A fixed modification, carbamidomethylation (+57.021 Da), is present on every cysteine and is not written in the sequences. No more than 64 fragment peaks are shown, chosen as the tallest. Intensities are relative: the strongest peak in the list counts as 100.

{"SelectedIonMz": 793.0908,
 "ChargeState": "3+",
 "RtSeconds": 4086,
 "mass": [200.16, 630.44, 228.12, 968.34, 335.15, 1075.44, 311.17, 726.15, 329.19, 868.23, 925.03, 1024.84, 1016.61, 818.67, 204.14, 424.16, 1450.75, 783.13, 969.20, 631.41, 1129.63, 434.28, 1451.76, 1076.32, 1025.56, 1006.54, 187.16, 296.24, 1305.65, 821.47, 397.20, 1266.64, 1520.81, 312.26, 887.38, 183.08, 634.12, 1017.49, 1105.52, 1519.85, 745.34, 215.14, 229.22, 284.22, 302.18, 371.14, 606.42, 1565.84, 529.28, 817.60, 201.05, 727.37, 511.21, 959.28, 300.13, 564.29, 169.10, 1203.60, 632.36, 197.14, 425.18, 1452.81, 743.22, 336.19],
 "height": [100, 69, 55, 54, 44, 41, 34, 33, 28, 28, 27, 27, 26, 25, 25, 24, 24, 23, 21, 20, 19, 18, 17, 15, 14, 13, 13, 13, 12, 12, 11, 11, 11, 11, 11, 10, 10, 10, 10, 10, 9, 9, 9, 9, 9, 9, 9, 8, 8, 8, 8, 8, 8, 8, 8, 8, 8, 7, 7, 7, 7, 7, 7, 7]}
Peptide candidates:
1) NITLSLVAN(+0.98)PSHLEAADPVVMGK (60%)
2) NITLSLVANPSHLEAADPVVMGK isolated at M+1 (30%)
Protein: 2-oxoglutarate dehydrogenase complex component E1 (OGDH, Q02218) | Taxon: Homo sapiens | Measured neutral mass: 2376.251 Da
Explained peaks under the best match:
  187.16 y2-NH3
  200.16 a2
  204.14 y2
  228.12 b2
  311.17 b3-H2O
  329.19 b3
  335.15 y3
  434.28 y4
  511.21 b5-H2O
  529.28 b5
  630.44 y6
  631.41 y6 isotope
  634.12 y12 2+
  726.15 y14 2+
  745.34 y7
  887.38 y9
  925.03 y18 2+
  968.34 y19 2+
  1006.54 b10-H2O
  1016.61 y10
  1017.49 y10 isotope
  1075.44 y21 2+
  1129.63 y11
  1266.64 y12
  1450.75 y14
  1451.76 y14 isotope
  1565.84 y15

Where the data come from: Organism of origin: Homo sapiens. Sample conditions: material: skeletal muscle biopsy; clinical group: healthy (no neuromuscular disorder); extract: whole tissue protein lysate, tryptic digest. The peptides come from proteins digested with trypsin. Data were collected with HCD fragmentation on Orbitrap Fusion Lumos. Fragment m/z values are accurate only to about 0.5.